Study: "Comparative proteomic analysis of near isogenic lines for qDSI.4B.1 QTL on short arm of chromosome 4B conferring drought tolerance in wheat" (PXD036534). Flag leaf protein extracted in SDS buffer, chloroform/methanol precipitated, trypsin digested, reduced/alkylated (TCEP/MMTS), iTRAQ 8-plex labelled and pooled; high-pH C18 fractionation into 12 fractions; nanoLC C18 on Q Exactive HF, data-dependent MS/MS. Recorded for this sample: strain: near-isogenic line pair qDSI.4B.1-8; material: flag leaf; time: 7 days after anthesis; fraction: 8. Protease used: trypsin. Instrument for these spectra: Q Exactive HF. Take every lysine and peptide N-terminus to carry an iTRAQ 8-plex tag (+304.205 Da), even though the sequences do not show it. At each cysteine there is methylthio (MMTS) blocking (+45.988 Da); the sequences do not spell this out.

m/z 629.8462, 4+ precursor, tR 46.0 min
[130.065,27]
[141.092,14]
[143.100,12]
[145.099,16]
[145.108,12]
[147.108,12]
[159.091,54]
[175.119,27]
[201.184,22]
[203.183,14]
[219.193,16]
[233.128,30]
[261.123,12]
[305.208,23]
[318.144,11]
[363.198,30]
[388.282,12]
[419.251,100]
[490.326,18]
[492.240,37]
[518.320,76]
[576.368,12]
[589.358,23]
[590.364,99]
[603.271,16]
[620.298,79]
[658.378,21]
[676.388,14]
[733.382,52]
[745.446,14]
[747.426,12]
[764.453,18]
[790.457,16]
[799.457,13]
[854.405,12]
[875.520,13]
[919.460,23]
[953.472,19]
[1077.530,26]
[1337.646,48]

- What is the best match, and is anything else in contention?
  NVASAKPYGTWLQESTR
Match probability: 99%

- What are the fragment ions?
  immonium W = 159.09, y(1) = 175.12, internal PY-CO = 233.13, internal PY = 261.12, internal PYG = 318.14, y(3) = 363.20, b(1) = 419.25, a(2) = 490.33, y(4) = 492.24, b(2) = 518.32, b(3) = 589.36, b(6)²⁺ = 590.36, y(5)-NH3 = 603.27, y(5) = 620.30, b(4)-H2O = 658.38, b(4) = 676.39, y(6) = 733.38, b(5) = 747.43, internal AKPY = 764.45, b(10)-H2O²⁺ = 790.46, b(10)²⁺ = 799.46, y(7) = 919.46, y(9) = 1077.53, y(11) = 1337.65

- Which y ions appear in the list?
  y1, y3, y4, y5, y6, y7, y9 and y11.

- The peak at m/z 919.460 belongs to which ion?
  m/z 919.460 is due to y(7), that is, the last 7 residues (WLQESTR), charge 1+.